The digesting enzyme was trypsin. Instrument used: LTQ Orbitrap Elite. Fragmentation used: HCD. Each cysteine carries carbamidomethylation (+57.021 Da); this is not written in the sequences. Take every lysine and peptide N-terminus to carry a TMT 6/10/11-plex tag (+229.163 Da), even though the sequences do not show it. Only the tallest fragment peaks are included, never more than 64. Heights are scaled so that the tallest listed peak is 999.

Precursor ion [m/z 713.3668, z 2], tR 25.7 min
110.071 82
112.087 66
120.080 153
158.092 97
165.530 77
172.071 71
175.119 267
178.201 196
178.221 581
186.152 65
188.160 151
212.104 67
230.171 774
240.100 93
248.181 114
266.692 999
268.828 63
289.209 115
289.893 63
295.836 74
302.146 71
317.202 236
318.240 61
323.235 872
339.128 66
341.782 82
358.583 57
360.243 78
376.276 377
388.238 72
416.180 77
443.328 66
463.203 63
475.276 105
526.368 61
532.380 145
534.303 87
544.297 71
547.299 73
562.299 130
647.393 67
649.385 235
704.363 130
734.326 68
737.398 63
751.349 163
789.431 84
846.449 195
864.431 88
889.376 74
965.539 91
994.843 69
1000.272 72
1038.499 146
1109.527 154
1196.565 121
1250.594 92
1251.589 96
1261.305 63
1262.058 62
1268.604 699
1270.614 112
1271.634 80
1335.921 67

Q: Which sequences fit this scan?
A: SASSLGGGFGGGSR, secure

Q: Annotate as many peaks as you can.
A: 230.171 is whole tag; 175.119 is y1; 317.202 is b1; 846.449 is b8; 751.349 is y9; 1109.527 is y13; 120.080 is Imm-F; 1038.499 is y12; 704.363 is precursor-H2O^2; 562.299 is b4; 289.209 is a1; 475.276 is b3; 158.092 is y1-NH3; 864.431 is y10; 789.431 is b7; 360.243 is a2; 388.238 is b2; 544.297 is b4-H2O; 302.146 is y3-NH3; 172.071 is int(GGG); 734.326 is y9-NH3; 112.087 is Imm-R-NH3

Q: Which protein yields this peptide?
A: Keratin, type I cytoskeletal 9 (KRT9, P35527, Homo sapiens), residues 82 to 95.

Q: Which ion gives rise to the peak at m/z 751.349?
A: For m/z 751.349, the assignment is y9: the last 9 residues (GGGFGGGSR), charge 1+.

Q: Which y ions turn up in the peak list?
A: y1, y9, y10, y12 and y13.